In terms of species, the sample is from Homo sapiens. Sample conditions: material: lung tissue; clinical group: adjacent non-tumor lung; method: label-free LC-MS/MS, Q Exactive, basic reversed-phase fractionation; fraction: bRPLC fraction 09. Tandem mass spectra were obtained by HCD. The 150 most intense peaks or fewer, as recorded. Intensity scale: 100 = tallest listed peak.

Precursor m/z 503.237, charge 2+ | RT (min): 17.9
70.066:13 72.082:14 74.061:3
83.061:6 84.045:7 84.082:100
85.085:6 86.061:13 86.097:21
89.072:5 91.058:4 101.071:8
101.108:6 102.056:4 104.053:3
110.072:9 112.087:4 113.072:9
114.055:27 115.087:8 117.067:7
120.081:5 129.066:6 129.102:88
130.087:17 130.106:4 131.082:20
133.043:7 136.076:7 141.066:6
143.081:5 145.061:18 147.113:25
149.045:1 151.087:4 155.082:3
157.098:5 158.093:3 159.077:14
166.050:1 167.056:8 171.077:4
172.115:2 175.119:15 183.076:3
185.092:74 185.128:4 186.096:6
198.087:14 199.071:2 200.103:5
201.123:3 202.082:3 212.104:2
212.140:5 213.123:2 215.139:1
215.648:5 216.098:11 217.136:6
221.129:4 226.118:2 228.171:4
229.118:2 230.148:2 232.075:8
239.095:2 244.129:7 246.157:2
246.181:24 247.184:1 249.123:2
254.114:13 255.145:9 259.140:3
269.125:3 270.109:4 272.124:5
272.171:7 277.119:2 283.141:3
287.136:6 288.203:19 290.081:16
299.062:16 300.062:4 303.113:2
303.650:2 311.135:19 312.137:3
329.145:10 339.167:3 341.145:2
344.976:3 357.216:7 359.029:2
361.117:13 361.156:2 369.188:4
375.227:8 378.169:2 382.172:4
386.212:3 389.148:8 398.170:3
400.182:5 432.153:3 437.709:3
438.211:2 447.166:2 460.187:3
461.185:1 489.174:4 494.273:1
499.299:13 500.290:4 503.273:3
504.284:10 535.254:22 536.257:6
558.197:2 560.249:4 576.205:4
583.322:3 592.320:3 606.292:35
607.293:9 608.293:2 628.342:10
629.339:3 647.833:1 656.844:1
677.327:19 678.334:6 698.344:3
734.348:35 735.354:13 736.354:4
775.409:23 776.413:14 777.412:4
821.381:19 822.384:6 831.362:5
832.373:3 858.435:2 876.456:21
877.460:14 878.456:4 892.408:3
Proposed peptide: (ac)-AASGAAC(cam)EVK
Confidence in the match: 99%
Also possible: n/a
Modified residues: acetylation on the N-terminus and carbamidomethylation on C7
Theoretical neutral mass: 1004.4597 Da
Share of listed intensity explained: 58%
Cleavages seen: 9 of 9
Order taken from the database: none
Annotation:
84.082 imm(K-NH3)
129.102 y1-H2O+
185.092 b2+
734.348 y7+
606.292 y5+
114.055 b1+
147.113 y1+
246.181 y2+
535.254 y4+
677.327 y6+
311.135 b4-H2O+
821.381 y8+
130.087 y1-NH3+
72.082 imm(V)
198.087 int(ASG-H2O)
86.061 a1+
361.117 int(AC(cam)E)
254.114 b3-H2O+
735.354 y7+ iso1
216.098 int(ASG)
329.145 b4+
607.293 y5+ iso1
375.227 y3+
389.148 int(C(cam)EV)
244.129 a3+
133.043 imm(C(cam))
84.045 imm(E-H2O)
357.216 y3-H2O+
536.257 y4+ iso1
101.108 imm(K)
822.384 y8+ iso1
287.136 int(ASGA)
85.085 imm(K-NH3) iso1
678.334 y6+ iso1
186.096 b2+ iso1
157.098 a2+
400.182 b5+
200.103 int(GAA)
272.124 b3+
102.056 imm(E)
130.106 y1-H2O+ iso1
736.354 y7+ iso2
382.172 b5-H2O+
228.171 y2-H2O+
432.153 int(AAC(cam)E)
312.137 b4-H2O+ iso1
339.167 y6++
460.187 int(AC(cam)EV)
437.709 y9-H2O++
438.211 y9-H2O++ iso1
608.293 y5+ iso2
303.113 int(AAC(cam))
303.650 y5++
247.184 y2+ iso1
Another precursor seems to contribute: KTFEINPR, 2+, precursor 502.78. Ions: y1+ 175.119, b2+ 230.148, y2+ 272.171, y3+ 386.212, y4+ 499.299, y5+ 628.342, y6+ 775.409, y7+ 876.456